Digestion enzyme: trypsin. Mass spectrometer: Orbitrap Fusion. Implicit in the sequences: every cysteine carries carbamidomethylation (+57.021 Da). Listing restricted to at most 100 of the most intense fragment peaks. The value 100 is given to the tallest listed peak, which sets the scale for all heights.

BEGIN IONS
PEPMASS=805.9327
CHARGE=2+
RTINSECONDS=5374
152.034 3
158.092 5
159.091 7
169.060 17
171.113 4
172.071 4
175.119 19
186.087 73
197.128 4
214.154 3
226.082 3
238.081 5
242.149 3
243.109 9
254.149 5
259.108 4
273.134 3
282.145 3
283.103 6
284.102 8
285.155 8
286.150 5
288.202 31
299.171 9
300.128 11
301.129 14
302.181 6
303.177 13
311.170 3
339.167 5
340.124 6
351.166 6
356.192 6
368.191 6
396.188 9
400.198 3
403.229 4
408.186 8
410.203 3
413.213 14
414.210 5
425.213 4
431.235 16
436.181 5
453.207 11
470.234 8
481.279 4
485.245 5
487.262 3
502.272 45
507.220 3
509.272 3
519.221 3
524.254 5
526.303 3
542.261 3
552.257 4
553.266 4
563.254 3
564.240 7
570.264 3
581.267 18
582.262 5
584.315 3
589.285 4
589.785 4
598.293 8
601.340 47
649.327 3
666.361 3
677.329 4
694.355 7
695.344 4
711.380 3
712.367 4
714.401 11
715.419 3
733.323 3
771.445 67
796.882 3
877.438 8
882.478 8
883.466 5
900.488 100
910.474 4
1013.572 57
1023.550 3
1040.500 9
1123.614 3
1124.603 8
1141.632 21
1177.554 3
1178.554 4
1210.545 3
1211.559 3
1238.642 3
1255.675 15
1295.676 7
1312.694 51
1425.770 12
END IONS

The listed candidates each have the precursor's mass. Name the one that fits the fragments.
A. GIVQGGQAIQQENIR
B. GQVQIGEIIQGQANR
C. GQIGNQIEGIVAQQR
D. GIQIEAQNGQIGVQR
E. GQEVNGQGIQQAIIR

C (GQIGNQIEGIVAQQR).

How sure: 0.99
Peaks accounted for: 158.092 = a2, 169.060 = b2-NH3, 171.113 = internal IG, 172.071 = internal GN, 175.119 = y1, 186.087 = b2, 214.154 = internal QI-CO, 242.149 = internal QI, 243.109 = internal NQ, 282.145 = b3-NH3, 285.155 = internal IGN, 286.150 = y2-NH3, 299.171 = b3, 300.128 = internal GNQ, 303.177 = y2, 339.167 = b4-NH3, 356.192 = b4, 413.213 = internal QIGN, 414.210 = y3-NH3, 431.235 = y3, 453.207 = b5-NH3, 470.234 = b5, 485.245 = y4-NH3, 502.272 = y4, 581.267 = b6-NH3, 584.315 = y5-NH3, 598.293 = b6, 601.340 = y5, 694.355 = b7-NH3, 711.380 = b7, 771.445 = y7, 882.478 = y8-H2O, 883.466 = y8-NH3, 900.488 = y8, 1013.572 = y9, 1123.614 = y10-H2O, 1124.603 = y10-NH3, 1141.632 = y10, 1238.642 = y11-NH3, 1255.675 = y11, 1295.676 = y12-NH3, 1312.694 = y12, 1425.770 = y13